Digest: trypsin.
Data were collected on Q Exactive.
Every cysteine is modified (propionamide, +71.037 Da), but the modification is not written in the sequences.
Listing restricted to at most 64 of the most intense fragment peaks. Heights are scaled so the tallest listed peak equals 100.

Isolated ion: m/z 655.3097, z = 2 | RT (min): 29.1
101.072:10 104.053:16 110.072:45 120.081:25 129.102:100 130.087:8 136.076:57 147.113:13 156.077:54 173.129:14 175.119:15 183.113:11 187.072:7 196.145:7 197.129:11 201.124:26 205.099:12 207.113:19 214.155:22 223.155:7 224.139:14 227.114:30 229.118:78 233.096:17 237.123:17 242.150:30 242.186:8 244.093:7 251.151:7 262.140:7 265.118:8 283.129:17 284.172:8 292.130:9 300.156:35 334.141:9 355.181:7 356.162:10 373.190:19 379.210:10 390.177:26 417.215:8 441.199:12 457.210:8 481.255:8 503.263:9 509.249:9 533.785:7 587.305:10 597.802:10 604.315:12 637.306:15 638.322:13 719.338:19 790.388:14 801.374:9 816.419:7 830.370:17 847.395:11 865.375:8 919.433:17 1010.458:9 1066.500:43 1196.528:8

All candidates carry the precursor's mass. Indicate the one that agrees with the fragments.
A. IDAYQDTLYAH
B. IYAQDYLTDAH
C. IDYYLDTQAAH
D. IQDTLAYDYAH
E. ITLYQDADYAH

Option: A; peptide: IDAYQDTLYAH. Matched b and y ions by option: 11 for A, 4 for B, 4 for C, 5 for D and 4 for E.

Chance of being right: 0.99
Fragment ions: 101.072 imm. Q | 110.072 imm. H | 136.076 imm. Y | 156.077 y(1) | 201.124 a(2) | 227.114 y(2) | 229.118 b(2) | 300.156 b(3) | 390.177 y(3) | 503.263 y(4) | 604.315 y(5) | 719.338 y(6) | 830.370 y(7)-NH3 | 847.395 y(7) | 1010.458 y(8) | 1196.528 y(10)